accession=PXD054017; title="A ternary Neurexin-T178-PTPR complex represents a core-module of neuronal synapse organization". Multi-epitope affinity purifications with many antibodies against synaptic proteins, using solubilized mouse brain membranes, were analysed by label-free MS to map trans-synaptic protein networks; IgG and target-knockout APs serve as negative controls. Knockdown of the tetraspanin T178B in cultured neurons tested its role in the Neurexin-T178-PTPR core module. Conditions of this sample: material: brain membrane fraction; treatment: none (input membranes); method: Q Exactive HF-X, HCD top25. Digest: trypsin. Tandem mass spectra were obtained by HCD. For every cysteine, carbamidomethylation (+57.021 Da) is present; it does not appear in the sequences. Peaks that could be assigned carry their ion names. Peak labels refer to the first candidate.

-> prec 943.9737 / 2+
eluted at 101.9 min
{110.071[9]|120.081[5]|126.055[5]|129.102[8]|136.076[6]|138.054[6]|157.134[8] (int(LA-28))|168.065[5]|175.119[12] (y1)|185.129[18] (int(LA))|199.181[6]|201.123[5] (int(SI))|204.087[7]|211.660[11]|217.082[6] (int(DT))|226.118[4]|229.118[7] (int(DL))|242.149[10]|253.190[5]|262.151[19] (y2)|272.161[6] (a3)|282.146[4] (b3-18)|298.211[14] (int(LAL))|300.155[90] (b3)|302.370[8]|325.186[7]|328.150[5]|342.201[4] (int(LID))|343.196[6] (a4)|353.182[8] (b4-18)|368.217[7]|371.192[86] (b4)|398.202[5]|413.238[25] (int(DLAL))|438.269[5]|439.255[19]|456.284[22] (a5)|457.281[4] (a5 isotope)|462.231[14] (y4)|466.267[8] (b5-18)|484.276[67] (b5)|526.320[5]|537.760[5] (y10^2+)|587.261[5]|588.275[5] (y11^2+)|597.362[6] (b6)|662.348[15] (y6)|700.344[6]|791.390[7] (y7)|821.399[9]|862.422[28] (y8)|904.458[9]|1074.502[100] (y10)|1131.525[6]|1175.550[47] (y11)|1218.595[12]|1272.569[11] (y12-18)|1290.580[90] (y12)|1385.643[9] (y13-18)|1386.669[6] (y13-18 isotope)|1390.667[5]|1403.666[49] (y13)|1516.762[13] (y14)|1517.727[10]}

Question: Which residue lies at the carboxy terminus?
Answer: R, arginine.

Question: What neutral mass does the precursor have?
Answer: Take the m/z, subtract 1.00728, multiply what remains by 2, and you get 1885.933 Da.

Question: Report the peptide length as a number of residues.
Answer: The peptide has 18 residues.

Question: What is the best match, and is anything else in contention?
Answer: ADLALIDTPDAESIAESR
Estimated probability: 99%

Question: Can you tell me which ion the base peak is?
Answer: That's y10 at m/z 1074.502, in other words the last 10 residues (PDAESIAESR), charge 1+.